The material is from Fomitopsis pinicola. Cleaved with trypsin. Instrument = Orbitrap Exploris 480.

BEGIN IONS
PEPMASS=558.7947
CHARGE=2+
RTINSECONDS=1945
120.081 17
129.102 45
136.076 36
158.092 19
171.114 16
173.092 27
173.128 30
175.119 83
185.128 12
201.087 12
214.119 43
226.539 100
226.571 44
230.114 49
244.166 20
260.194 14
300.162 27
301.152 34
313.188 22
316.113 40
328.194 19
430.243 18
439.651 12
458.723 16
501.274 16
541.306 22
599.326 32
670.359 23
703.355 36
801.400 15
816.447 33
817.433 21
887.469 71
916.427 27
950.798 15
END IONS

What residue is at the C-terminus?
Arginine, R.

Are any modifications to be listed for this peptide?
Yes. Present: carbamidomethylation on C5.

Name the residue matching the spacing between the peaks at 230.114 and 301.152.
Subtraction gives 71.038, which matches the residue mass of alanine (A) (71.037).

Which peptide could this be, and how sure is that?
TQAIC[+57.0215]LAPSR
Confidence: 99%

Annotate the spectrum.
175.119 → y1
887.469 → y8
230.114 → b2
703.355 → y6
301.152 → b3
816.447 → y7
313.188 → internal QAI
158.092 → y1-NH3
430.243 → y4